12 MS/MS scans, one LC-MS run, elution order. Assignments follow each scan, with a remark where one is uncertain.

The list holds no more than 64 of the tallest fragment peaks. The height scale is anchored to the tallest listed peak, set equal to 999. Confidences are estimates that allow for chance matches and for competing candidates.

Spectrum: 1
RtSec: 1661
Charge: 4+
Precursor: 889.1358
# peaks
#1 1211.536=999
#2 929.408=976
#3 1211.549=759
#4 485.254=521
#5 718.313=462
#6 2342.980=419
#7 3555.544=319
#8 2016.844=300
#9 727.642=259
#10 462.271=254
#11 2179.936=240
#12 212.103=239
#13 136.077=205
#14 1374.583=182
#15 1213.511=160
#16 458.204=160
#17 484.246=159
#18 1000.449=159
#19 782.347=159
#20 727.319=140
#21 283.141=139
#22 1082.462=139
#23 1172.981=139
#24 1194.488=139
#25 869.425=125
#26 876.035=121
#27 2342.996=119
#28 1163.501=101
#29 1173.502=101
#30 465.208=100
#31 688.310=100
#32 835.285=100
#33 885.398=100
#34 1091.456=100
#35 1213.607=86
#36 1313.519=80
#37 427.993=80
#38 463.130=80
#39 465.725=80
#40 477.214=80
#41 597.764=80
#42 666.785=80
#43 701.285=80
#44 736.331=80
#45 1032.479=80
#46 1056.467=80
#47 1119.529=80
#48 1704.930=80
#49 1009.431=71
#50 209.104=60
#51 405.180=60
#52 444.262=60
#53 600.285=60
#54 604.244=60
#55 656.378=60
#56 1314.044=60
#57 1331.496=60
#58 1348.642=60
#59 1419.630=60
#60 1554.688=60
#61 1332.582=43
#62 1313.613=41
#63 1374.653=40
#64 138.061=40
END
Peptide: AHSS(+79.97)PPRGPSYNPSTGGTANYYPNAPNPYTSNH
Confidence: 0.60
Not ruled out: AHS(+79.97)SPPRGPSYNPSTGGTANYYPNAPNPYTSNH (prob. 0.25)
The fragments leave the site open.
Precursor neutral mass: 3552.514 Da
Matched peaks, taking the likeliest candidate:
458.204 y4
718.313 y6
929.408 y8
465.208 y8(2+)
1000.449 y9
1211.549 y11
1374.583 y12
209.104 b2
463.130 b4
2016.844 b20
2179.936 b21
727.319 b21(3+)
2342.980 b22
604.244 y5-NH3
701.285 y6-NH3
597.764 y11-NH3(2+)
869.425 b9-H3PO4
1119.529 b11-H3PO4
1313.519 b12-H2O
1163.501 b22-NH3(2+)
1211.536 b23-H2O(2+)
212.103 internal NP
283.141 internal PNA
136.077 imm Y

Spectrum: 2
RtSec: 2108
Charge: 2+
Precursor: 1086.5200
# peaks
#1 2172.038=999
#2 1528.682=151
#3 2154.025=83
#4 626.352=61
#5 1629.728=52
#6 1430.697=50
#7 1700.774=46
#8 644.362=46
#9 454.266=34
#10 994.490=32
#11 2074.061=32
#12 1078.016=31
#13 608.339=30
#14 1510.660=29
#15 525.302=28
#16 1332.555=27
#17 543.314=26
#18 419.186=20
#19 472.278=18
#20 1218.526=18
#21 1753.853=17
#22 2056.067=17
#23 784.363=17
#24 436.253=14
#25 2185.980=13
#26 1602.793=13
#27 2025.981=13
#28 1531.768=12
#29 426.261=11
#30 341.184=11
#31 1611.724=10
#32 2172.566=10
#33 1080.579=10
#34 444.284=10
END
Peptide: LATSVATPVNGS(+79.97)PLHEVNGTQ
Confidence: 0.90
Bonds covered: 9 of 20 | Precursor neutral mass: 2171.025 Da | Peptide ends: one end was not made by the enzyme | Residues whose order the peaks leave open: L1-V5, P8-V9, G11-S12, P13-L14, H15-V17, N18-T20
Matched peaks:
419.186 y4
784.363 y7
994.490 y9
1218.526 y11
1332.555 y12
1528.682 y14
1629.728 y15
1700.774 y16
472.278 b5
543.314 b6
644.362 b7
1753.853 b17
2025.981 b20
1430.697 y14-H3PO4
1510.660 y14-H2O
1531.768 y15-H3PO4
1611.724 y15-H2O
1602.793 y16-H3PO4
454.266 b5-H2O
525.302 b6-H2O
626.352 b7-H2O
1080.579 b12-H3PO4
444.284 a5
1078.016 p-NH3(2+)
2172.038 p

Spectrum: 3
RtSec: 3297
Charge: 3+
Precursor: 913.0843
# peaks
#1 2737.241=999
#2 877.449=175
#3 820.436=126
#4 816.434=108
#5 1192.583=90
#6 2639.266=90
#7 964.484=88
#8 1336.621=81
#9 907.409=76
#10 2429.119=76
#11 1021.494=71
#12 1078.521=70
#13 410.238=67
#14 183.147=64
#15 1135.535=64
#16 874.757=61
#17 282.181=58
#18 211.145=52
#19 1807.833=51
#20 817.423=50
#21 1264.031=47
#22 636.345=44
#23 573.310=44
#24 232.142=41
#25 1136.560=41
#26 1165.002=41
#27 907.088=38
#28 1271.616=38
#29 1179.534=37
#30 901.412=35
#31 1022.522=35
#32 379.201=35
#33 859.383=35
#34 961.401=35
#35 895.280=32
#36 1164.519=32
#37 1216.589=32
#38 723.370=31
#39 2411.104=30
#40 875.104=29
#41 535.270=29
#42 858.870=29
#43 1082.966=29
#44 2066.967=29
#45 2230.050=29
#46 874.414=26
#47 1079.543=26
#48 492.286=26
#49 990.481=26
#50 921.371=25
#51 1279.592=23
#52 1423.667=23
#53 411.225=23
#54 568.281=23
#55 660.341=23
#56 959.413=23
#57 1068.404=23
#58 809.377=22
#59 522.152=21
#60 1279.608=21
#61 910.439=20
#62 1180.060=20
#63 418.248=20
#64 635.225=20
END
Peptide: PLAQYSRPS(+79.97)SFSGSGGGGSGPSGSLFGR
Confidence: 0.50
Not ruled out: PLAQYSRPSS(+79.97)FSGSGGGGSGPSGSLFGR (prob. 0.45)
The fragments leave the site open.
Precursor neutral mass: 2736.231 Da
Matched peaks, taking the likeliest candidate:
232.142 y2
492.286 y4
636.345 y6
723.370 y7
820.436 y8
877.449 y9
964.484 y10
1021.494 y11
1078.521 y12
1135.535 y13
568.281 y13(2+)
1192.583 y14
1279.608 y15
1336.621 y16
1423.667 y17
961.401 y21(2+)
1082.966 y23(2+)
1164.519 y24(2+)
1264.031 y26(2+)
211.145 b2
282.181 b3
410.238 b4
573.310 b5
660.341 b6
816.434 b7
858.870 b17(2+)
959.413 b20(2+)
990.481 y22-H3PO4(2+)
2066.967 y23-H3PO4
2230.050 y24-H3PO4
1179.534 y25-H3PO4(2+)
2429.119 y26-H3PO4
1271.616 y27-H3PO4(2+)
535.270 b10-H3PO4(2+)
1216.589 b11-H3PO4
910.439 b20-H3PO4(2+)
183.147 a2
907.088 p-H2O(3+)
907.409 p-NH3(3+)
2737.241 p

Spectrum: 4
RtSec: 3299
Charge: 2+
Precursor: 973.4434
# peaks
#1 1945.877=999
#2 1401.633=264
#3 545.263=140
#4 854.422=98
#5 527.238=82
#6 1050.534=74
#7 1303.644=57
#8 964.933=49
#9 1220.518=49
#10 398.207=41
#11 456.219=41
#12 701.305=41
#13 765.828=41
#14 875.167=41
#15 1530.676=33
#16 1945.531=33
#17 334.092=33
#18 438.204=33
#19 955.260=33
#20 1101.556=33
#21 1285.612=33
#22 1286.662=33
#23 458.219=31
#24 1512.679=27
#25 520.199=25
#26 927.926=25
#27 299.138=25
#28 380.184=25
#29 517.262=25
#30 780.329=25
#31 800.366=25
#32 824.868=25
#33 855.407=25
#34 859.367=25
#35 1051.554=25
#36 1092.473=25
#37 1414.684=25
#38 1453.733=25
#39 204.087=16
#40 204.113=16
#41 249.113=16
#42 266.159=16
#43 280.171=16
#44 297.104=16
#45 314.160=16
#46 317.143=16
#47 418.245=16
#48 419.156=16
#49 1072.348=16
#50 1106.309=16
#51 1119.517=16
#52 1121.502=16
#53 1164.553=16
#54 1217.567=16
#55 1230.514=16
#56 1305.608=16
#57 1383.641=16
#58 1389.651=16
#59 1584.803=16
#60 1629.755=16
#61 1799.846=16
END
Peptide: SAASVEPSS(+79.97)PVSSYADALK
Confidence: 0.85
Bonds covered: 6 of 18 | Precursor neutral mass: 1944.872 Da | Peptide ends: one end was not made by the enzyme | Residues whose order the peaks leave open: S1-S4, P7-S8, P10-V11, S12-K19
Matched peaks:
854.422 y8
1050.534 y10
1217.567 y11
1401.633 y13
701.305 y13(2+)
1530.676 y14
765.828 y14(2+)
1629.755 y15
317.143 b4
545.263 b6
1092.473 b11
517.262 y10-NH3(2+)
1303.644 y13-H3PO4
1383.641 y13-H2O
1512.679 y14-H2O
299.138 b4-H2O
398.207 b5-H2O
527.238 b6-H2O
964.933 p-NH3(2+)
1945.877 p

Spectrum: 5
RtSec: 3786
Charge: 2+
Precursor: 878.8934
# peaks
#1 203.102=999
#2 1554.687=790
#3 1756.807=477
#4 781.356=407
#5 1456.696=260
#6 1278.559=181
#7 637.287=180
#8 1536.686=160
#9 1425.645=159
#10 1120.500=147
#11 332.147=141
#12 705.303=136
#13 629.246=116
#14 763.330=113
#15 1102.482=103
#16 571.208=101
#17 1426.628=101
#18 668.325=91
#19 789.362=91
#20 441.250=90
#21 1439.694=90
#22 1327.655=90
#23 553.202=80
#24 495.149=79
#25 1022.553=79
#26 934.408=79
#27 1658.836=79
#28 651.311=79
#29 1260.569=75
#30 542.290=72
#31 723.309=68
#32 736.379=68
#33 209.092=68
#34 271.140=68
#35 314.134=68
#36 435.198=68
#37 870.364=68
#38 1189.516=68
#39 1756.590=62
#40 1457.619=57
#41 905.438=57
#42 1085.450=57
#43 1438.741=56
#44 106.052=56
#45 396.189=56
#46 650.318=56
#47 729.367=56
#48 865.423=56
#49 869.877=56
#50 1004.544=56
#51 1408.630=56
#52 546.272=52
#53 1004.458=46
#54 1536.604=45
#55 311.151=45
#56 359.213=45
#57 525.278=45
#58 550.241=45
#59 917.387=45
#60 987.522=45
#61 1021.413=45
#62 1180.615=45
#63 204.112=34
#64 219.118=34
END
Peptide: QAAGLTGS(+79.97)PASVSAFEPS
Confidence: 0.95
Bonds covered: 9 of 17 | Precursor neutral mass: 1755.772 Da | Peptide ends: one end was not made by the enzyme | Residues whose order the peaks leave open: Q1-A3, G4-L5, G7-A10, S11-V12, P17-S18
Matched peaks:
203.102 y2
332.147 y3
550.241 y5
637.287 y6
271.140 b3
441.250 b5
542.290 b6
934.408 b10
1120.500 b12
1278.559 b14
1425.645 b15
1554.687 b16
314.134 y3-H2O
668.325 b8-H3PO4
917.387 b10-NH3
1102.482 b12-H2O
1189.516 b13-H2O
1180.615 b14-H3PO4
1260.569 b14-H2O
1327.655 b15-H3PO4
1408.630 b15-NH3
1456.696 b16-H3PO4
1536.686 b16-H2O
869.877 p-H2O(2+)
870.364 p-NH3(2+)

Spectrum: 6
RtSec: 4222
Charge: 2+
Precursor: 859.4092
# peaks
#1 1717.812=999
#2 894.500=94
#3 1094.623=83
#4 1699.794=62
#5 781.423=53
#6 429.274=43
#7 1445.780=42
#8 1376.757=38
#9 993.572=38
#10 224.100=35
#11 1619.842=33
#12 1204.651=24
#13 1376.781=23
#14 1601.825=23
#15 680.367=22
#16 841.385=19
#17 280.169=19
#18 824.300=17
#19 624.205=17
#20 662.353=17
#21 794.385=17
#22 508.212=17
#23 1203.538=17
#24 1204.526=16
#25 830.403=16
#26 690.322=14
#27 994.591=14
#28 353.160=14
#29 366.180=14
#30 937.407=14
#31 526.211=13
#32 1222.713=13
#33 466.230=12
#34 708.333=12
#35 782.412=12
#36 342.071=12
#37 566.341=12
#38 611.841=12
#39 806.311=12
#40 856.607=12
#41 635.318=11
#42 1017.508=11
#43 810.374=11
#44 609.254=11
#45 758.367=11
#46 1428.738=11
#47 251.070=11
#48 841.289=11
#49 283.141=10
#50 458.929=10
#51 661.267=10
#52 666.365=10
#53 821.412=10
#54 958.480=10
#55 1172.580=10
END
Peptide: SSS(+79.97)PGQTVLTNHPSLL
Confidence: 0.80
Not ruled out: SS(+79.97)SPGQTVLTNHPSLL (prob. 0.10); S(+79.97)SSPGQTVLTNHPSLL (prob. 0.10)
The fragments leave the site open.
Precursor neutral mass: 1716.804 Da
Matched peaks, taking the likeliest candidate:
429.274 y4
566.341 y5
680.367 y6
781.423 y7
894.500 y8
993.572 y9
1094.623 y10
611.841 y11(2+)
1376.757 y13
342.071 b3
624.205 b6
937.407 b9
662.353 y6-H2O
1445.780 y14-H3PO4
806.311 b8-H2O
1717.812 p
283.141 internal PGQ
353.160 internal TNH

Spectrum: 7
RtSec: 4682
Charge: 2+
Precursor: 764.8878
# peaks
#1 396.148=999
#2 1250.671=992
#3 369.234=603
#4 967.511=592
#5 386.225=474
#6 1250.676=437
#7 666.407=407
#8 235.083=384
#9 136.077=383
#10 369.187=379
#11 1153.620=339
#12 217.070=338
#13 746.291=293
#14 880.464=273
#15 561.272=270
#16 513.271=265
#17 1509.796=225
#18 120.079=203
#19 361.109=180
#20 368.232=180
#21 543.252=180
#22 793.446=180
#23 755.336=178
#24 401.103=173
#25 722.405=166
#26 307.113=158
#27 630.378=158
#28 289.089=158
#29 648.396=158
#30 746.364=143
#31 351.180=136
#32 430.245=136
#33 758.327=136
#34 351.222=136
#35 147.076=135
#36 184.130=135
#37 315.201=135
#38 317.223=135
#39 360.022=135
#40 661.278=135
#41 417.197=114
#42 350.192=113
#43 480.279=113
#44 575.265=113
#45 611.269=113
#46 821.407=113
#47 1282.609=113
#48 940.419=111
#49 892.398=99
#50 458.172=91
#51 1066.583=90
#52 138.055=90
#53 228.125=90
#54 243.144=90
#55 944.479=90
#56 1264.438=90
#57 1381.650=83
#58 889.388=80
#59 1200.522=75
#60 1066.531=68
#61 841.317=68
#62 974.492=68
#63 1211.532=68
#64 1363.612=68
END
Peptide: GGYPSVSSALEYAVK selected as M+1
Confidence: 0.99
Bonds covered: 11 of 14 | Precursor neutral mass: 1527.761 Da (M+1 peak) | Residues whose order the peaks leave open: G1-Y3, L10-E11
Matched peaks:
317.223 y3
480.279 y4
722.405 y6
793.446 y7
880.464 y8
967.511 y9
1066.583 y10
1153.620 y11
1250.671 y12
561.272 b6
1282.609 b13
1381.650 b14
543.252 b6-H2O
136.077 imm Y

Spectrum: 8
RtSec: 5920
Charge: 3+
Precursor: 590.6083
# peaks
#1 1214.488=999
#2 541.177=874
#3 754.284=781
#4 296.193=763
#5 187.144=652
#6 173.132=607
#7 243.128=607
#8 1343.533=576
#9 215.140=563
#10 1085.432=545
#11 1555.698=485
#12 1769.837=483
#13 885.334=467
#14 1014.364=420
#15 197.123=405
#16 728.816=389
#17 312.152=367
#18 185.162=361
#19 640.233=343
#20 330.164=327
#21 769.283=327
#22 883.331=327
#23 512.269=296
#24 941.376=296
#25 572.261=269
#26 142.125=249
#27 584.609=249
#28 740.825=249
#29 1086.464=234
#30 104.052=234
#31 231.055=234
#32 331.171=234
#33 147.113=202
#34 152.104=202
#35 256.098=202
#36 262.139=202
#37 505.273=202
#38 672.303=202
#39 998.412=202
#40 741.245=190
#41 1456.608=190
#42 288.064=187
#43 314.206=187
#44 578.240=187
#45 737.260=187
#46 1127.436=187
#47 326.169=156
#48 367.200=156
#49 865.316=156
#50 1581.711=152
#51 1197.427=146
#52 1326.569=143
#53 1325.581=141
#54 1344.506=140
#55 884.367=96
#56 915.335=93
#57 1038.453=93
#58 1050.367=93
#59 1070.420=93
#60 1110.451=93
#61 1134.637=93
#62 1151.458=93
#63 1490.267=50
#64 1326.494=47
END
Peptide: ITVIESLMNVC(+305.07)DK
Confidence: 0.90
Bonds covered: 10 of 12 | Precursor neutral mass: 1768.803 Da | Residues whose order the peaks leave open: I1-T2, V10-C11
Matched peaks:
147.113 y1
262.139 y2
769.283 y4
883.331 y5
1014.364 y6
1127.436 y7
1214.488 y8
1343.533 y9
1456.608 y10
728.816 y10(2+)
1555.698 y11
215.140 b2
314.206 b3
865.316 y5-H2O
1326.494 y9-NH3
296.193 b3-H2O
187.144 a2
584.609 p-H2O(3+)
104.052 imm M

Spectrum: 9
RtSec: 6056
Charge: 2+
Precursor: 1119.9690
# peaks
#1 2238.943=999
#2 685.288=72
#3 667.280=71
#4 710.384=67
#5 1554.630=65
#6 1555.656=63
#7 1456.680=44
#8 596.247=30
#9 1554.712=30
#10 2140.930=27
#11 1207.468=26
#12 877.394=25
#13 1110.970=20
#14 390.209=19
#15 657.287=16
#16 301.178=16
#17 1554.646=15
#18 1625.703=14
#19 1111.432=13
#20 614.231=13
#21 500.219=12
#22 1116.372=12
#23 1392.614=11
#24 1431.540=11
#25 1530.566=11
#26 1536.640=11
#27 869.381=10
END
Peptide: GGAGGGEGAAPSYGGTDS(+79.97)PPSGAGPK
Confidence: 0.60
Precursor neutral mass: 2237.923 Da
Matched peaks:
710.384 y8
877.394 y9
1554.646 y16
1625.703 y17
685.288 b10
869.381 b12
1456.680 y16-H3PO4
1536.640 y16-H2O
596.247 b9-H2O
667.280 b10-H2O
1110.970 p-H2O(2+)
2238.943 p

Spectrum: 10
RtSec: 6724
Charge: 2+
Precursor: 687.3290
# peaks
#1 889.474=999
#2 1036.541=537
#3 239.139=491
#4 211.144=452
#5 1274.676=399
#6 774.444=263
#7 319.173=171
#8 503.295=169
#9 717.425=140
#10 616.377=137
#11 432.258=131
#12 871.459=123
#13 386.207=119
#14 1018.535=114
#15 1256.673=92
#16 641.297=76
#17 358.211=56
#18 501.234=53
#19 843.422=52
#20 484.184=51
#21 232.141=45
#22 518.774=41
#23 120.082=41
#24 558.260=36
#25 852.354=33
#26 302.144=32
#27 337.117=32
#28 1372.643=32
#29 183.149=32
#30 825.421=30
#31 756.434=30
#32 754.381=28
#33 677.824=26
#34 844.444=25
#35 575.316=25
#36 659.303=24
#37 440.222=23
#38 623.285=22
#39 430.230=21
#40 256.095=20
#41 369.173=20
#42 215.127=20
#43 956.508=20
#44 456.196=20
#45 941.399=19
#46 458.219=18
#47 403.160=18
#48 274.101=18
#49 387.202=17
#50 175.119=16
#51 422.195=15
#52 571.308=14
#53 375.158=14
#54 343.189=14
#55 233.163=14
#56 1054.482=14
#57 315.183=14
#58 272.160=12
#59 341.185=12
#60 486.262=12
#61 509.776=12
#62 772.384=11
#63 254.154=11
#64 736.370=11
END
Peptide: none found
Precursor neutral mass: 1372.643 Da

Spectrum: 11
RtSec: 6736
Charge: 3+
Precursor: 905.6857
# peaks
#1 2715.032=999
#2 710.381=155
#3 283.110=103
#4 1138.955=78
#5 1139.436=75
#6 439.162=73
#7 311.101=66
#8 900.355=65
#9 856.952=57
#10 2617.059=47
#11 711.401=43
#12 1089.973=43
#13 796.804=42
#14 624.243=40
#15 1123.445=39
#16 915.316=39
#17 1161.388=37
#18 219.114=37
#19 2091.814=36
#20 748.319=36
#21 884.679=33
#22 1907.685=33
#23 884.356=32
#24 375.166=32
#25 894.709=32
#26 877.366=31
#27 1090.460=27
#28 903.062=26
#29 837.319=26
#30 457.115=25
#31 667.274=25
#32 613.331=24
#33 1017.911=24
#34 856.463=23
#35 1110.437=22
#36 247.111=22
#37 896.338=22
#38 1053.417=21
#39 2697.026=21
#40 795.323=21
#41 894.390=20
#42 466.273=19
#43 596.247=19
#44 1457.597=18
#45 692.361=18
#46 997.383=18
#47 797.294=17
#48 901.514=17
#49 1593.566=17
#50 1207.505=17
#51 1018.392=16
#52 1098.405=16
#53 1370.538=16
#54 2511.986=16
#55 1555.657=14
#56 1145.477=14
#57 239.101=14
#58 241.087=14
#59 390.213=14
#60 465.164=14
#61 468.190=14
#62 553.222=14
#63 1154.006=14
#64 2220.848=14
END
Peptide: no confident match
Precursor neutral mass: 2714.035 Da

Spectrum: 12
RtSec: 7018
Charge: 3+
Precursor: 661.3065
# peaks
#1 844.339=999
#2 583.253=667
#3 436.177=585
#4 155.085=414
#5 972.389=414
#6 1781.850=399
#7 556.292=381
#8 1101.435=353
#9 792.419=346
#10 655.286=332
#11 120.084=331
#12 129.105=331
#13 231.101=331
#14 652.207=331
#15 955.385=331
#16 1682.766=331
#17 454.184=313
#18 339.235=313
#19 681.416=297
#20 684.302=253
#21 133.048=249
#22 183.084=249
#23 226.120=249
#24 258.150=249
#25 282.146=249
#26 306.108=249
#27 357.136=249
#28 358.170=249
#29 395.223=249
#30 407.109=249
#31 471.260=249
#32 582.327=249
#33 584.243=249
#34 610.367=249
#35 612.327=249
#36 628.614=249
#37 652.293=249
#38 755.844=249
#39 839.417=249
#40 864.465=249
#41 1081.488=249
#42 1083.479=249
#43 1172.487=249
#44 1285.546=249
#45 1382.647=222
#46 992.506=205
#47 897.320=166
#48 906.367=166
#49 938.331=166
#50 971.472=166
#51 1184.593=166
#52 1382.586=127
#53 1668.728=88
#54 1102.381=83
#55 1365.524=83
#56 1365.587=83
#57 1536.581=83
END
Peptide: EAVGDKPLAEQC(+57.02)TFC(+57.02)EK
Confidence: 0.99
Bonds covered: 11 of 16 | Precursor neutral mass: 1980.898 Da | Peptide ends: one end was not made by the enzyme | Residues whose order the peaks leave open: E1-A2, G4-D5, F14-K17
Matched peaks:
583.253 y4
684.302 y5
844.339 y6
972.389 y7
1101.435 y8
1172.487 y9
1285.546 y10
1382.586 y11
755.844 y12(2+)
1682.766 y14
1781.850 y15
258.150 y2-H2O
1365.587 y11-NH3
282.146 b3-H2O
792.419 b8-H2O
992.506 b10-H2O
1382.647 b13-NH3

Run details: Experimental condition: organism: Physcomitrella patens. The sample was digested using trypsin. The instrument was TripleTOF 5600.